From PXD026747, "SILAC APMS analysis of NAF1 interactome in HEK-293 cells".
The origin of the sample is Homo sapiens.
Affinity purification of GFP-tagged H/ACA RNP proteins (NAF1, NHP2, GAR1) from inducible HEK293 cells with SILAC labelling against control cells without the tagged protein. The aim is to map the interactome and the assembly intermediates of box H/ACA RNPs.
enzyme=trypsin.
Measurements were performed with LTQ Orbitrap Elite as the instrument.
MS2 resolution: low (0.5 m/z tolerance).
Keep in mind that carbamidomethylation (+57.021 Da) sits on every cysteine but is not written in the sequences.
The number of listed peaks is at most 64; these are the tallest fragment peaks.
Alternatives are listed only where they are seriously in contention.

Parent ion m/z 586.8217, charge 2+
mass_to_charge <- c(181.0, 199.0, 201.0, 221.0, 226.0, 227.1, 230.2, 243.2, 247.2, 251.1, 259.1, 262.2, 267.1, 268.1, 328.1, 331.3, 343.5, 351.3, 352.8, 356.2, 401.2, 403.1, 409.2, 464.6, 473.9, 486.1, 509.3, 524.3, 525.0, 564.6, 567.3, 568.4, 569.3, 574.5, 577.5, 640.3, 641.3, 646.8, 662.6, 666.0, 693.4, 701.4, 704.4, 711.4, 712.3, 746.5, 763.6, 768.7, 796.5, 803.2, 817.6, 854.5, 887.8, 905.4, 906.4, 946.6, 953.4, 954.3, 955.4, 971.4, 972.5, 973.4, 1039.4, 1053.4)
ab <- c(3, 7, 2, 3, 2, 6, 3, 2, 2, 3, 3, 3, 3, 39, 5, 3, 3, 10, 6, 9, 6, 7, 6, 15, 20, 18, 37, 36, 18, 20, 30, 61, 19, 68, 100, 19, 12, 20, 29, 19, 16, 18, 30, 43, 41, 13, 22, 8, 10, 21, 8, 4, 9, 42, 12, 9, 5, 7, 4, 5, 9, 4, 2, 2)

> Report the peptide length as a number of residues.
The peptide is 10 residues long.

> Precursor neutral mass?
The neutral mass is 1171.629 Da, from (m/z − 1.00728) × 2.

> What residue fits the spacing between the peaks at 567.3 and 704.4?
Observed difference: 137.1. Matching residue: histidine (H). Residue mass: 137.1.

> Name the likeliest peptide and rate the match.
  LIELHSPDSR(+6): 0.99

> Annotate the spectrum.
prec-H2O 2+ = 577.5; b8 = 905.4; y2 = 268.1; y6 = 704.4; y5 = 567.3; y8 2+ = 473.9; b6 = 693.4; b8 isotope = 906.4; b3 = 356.2; y7 2+ = 409.2; b2 = 227.1; y6 2+ = 352.8; a3 = 328.1; y2-NH3 = 251.1; y1 = 181.0